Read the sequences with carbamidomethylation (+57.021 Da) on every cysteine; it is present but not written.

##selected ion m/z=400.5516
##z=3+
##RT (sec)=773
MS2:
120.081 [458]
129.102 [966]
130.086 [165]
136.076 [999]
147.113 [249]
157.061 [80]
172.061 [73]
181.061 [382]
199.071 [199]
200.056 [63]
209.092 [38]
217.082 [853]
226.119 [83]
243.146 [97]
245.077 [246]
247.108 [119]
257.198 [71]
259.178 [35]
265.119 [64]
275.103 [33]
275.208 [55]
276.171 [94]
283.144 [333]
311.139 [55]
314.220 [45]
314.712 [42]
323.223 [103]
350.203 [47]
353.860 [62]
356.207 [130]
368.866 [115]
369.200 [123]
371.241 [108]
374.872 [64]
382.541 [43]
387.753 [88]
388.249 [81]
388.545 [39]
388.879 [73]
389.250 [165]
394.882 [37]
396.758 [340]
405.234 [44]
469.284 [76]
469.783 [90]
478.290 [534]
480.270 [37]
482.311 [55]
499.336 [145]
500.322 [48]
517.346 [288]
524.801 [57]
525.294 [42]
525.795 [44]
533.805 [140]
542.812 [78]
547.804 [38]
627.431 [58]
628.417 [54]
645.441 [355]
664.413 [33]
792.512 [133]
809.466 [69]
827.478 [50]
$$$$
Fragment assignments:
147.113 → y1+
275.208 → y2+
389.250 → y3+
517.346 → y4+
259.178 → y4++
645.441 → y5+
323.223 → y5++
792.512 → y6+
396.758 → y6++
478.290 → y7++
542.812 → y8++
245.077 → b2+
129.102 → y1-H2O+
130.086 → y1-NH3+
257.198 → y2-H2O+
371.241 → y3-H2O+
499.336 → y4-H2O+
500.322 → y4-NH3+
628.417 → y5-NH3+
314.712 → y5-NH3++
388.249 → y6-NH3++
533.805 → y8-H2O++
217.082 → a2+
243.146 → internal KN
276.171 → internal FK
283.144 → internal YF-CO
311.139 → internal YF
120.081 → Imm-F
136.076 → Imm-Y
Plausible peptides:
- DEYFKKNKK: 99%
Calculated monoisotopic mass: 1198.6346 Da | Intensity explained: 73% | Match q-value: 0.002 | From protein: Large ribosomal subunit protein eL6 (LOC113503104, A0A7E5WJ27) | Residues: 191-199 | Neutral mass: 1198.633 Da | Order not shown by the fragments: none

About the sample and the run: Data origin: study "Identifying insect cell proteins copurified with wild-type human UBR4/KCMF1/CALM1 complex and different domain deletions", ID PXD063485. Sample from Trichoplusia ni. Experimental condition: strain: High Five cells; material: purified recombinant human UBR4/KCMF1/CALM1 complex with copurified insect proteins; extract: HisTrap affinity and size-exclusion purification. Proteins were digested with Asp-N. The measurements used Orbitrap Exploris 480 as the mass spectrometer and HCD for fragmentation.